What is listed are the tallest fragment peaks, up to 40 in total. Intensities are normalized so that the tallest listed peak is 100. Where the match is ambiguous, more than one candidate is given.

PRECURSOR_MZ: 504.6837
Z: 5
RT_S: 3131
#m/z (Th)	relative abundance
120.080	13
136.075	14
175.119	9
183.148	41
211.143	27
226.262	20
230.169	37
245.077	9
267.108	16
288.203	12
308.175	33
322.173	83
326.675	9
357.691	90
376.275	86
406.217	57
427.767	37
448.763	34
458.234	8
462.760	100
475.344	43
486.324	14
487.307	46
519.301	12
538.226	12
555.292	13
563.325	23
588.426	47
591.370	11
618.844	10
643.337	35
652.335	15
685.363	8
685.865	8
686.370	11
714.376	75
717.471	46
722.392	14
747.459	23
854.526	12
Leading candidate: (+229.16)-EFHAPLIIDEN(+0.98)GVHELVK(+229.16) (strong)
Chemical formula: C110[13C]8H185N25[15N]2O33
Theoretical neutral mass: 2518.3837 Da
From protein: UDP-N-acetylhexosamine pyrophosphorylase (UAP1, Q16222)
Position in protein: 502-519
Organism: Homo sapiens
Observed mass: 2518.382 Da
Marked peaks: 120.080: F immonium, 183.148: PL-28 internal, 211.143: PL internal, 230.169: cleaved tag, 245.077: DE internal, 267.108: HE internal, 322.173: b3(2+), 357.691: b4(2+), 376.275: y1, 406.217: b5(2+), 427.767: y5(2+), 462.760: b6(2+), 475.344: y2, 519.301: b7(2+), 563.325: y8(2+), 588.426: y3, 618.844: y9-18(2+), 643.337: b3, 685.363: y10(2+), 685.865: y10(2+) 13C, 686.370: y10(2+) 13C2, 714.376: b4, 717.471: y4, 854.526: y5

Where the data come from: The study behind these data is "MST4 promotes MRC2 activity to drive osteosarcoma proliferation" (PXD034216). Material from Homo sapiens was analysed. The digesting enzyme was trypsin. Recorded with HCD fragmentation (instrument: Orbitrap Fusion).